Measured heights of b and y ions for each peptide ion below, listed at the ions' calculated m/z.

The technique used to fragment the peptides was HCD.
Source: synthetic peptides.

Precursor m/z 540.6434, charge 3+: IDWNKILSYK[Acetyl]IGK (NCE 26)
147.113: 1 y1
204.134: 6 y2
229.118: 16 b2
317.218: 6 y3
325.697: 2 y5++
369.213: 3 y6++
385.713: 3 b6++
425.755: 2 y7++
442.255: 1 b7++
487.324: 7 y4
529.241: 2 b4
546.345: 5 y9++
603.366: 11 y10++
650.387: 10 y5
657.336: 10 b5
696.406: 72 y11++
737.419: 35 y6
753.919: 100 y12++
770.420: 18 b6
850.503: 21 y7
883.504: 3 b7
963.587: 10 y8
970.536: 1 b8
1091.682: 3 y9
1303.704: 1 b10

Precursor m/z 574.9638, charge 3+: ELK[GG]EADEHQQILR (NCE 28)
175.119: 23 y1
243.134: 9 b2
288.203: 7 y2
397.735: 25 y6++
401.287: 9 y3
462.257: 60 y7++
485.272: 18 b3
519.770: 23 y8++
529.346: 21 y4
555.289: 63 y9++
619.810: 100 y10++
657.404: 37 y5
740.879: 79 y11++
794.463: 8 y6
1109.570: 5 y9

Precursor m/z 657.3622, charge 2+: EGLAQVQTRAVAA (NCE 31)
161.092: 28 y2
187.071: 41 b2
300.155: 56 b3
371.193: 16 b4
472.270: 6 y9++
487.299: 12 y5
492.267: 31 b9++
499.251: 9 b5
527.786: 47 b10++
588.346: 31 y6
598.320: 6 b6
716.405: 91 y7
815.473: 100 y8
943.532: 75 y9
1014.569: 56 y10
1054.564: 19 b10
1153.632: 9 b11